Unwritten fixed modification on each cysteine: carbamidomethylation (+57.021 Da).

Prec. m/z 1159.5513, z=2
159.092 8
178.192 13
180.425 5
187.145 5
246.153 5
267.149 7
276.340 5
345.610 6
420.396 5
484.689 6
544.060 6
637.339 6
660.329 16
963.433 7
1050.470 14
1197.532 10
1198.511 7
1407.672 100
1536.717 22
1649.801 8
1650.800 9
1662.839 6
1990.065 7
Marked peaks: 246.153 is y2 +AR, 660.329 is y6, 963.433 is y9 +SSE, 1050.470 is y10 +S, 1197.532 is y11 +F, 1407.672 is y13 +PI, 1536.717 is y14 +E, 1649.801 is y15 +L, 267.149 is a2, 159.092 is W immonium, 1650.800 is y15 iso1
Match: FFSWTLEPIFSSSEPTSEAR
Assignment confidence: 0.90
Alternatives: nothing close
Theoretical neutral mass: 2317.0903 Da
Precursor error: -1.0 ppm
Explained intensity: 73%
Backbone bonds with an ion: 8 of 19
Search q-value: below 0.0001
Neutral mass: 2317.088 Da

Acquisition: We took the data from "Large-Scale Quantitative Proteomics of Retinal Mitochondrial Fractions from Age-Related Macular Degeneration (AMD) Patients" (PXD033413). Species: Homo sapiens. Sample conditions: material: retinal pigment epithelium, organelle-enriched fraction; clinical group: early AMD (Minnesota Grading System stage 2). Proteolysis: trypsin. Spectrometer: Orbitrap Fusion Lumos.